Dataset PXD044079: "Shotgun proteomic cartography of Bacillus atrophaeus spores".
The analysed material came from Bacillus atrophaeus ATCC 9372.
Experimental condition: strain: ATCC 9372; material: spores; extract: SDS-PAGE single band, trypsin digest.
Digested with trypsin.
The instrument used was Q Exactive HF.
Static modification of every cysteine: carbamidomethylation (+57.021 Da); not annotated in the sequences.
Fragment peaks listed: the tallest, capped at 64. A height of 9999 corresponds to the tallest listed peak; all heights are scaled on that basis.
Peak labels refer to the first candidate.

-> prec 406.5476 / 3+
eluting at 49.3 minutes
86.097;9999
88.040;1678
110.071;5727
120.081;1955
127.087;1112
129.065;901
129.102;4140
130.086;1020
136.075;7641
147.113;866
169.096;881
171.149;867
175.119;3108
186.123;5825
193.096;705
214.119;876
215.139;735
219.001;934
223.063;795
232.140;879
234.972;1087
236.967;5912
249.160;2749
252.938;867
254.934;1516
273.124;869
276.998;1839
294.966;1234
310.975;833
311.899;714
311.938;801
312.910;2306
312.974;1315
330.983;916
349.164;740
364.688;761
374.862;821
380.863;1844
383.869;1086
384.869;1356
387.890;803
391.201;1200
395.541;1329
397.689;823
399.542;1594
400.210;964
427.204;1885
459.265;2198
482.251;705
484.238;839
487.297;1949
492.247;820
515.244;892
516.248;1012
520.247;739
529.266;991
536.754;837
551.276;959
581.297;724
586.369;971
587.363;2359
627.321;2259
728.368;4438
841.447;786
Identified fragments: 175.12: y1; 427.20: y3; 627.32: y5; 728.37: y6; 364.69: y6(2+); 841.45: y7; 214.12: b2; 186.12: a2; 86.10: immonium L/I; 88.04: immonium D; 110.07: immonium H; 136.08: immonium Y
Suggested sequence: NVYLTSLHDR
P(correct): 99%
Not ruled out: none found
Chemical formula: C53H84N16O17; Calculated monoisotopic mass: 1216.6200 Da; Precursor mass error: +0.8 ppm; Matched intensity: 40%; Cleavages seen: 6 of 9; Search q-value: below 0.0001; Protein: Malate dehydrogenase (BATR1942_12745, A0ABM5M063)